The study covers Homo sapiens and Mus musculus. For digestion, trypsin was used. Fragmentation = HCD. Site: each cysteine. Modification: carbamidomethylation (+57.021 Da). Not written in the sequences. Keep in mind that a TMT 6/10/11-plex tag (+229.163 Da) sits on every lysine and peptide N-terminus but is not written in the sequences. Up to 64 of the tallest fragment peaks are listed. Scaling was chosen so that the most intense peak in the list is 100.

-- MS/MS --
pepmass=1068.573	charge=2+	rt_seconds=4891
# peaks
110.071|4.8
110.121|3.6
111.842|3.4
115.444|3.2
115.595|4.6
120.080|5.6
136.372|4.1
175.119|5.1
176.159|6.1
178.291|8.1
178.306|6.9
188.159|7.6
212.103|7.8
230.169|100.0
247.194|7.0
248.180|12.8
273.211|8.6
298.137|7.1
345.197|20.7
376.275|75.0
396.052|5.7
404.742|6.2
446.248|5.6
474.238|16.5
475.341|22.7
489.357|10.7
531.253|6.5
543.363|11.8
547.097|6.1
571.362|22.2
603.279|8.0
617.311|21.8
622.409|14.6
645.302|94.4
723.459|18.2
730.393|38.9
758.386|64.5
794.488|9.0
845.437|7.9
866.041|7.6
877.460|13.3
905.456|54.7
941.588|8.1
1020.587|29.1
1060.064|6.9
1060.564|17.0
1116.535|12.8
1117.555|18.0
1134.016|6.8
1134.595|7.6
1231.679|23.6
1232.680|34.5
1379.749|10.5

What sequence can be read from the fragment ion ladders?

Charge 2+ and m/z 1068.573 put the neutral mass of the precursor at 2135.131 Da.

y series | from C-terminus | start H2O + H+ (19.018):
y1 376.275: +357.257 = K(+229.16)
y2 475.341: +99.066 = V
y3 622.409: +147.068 = F
y4 723.459: +101.050 = T
y5 794.488: +71.029 = A
y7 1020.587: +226.099 = a gap that fits E + P (order open)
y9 1231.679: +211.092 = a gap that fits N + P (order open)
Step from the last y ion to MH+: 904.46 = a gap of unknown composition

b ions: N-terminus first, starting mass one proton (1.007):
b1 345.197: +344.190 = possibly D, after taking off the terminal +229.16
b2 474.238: +129.041 = E
b3 531.253: +57.015 = G
b4 645.302: +114.049 = N
b5 758.386: +113.084 = L/I
b6 905.456: +147.070 = F
b8 1116.535: +211.079 = a gap that fits N + P (order open)

Combined: (344.190 Da)EGNLF(211.079 Da)(226.099 Da)ATFVK. These steps give only the mass of each gap. Read L as L or I.

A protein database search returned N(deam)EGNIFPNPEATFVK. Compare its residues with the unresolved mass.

344.190 Da is (tmt)-N(deam), whose residues add up to 344.190.
211.079 Da is PN, whose residues add up to 211.096.
226.099 Da is PE, whose residues add up to 226.095.
Its calculated mass is 2135.130 Da, and the precursor gives 2135.131.

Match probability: 99%
Fragment annotation:
230.169	whole tag
645.302	b4
376.275	y1
758.386	b5
905.456	b6
730.393	a5
1232.680	y9 isotope
1020.587	y7
1231.679	y9
475.341	y2
617.311	a4
345.197	b1
723.459	y4
1060.564	precursor-NH3 2+ isotope
474.238	b2
622.409	y3
877.460	a6
1116.535	b8
794.488	y5
212.103	int. PN
298.137	int. PEA
1060.064	precursor-NH3 2+
531.253	b3
446.248	a2
120.080	immonium F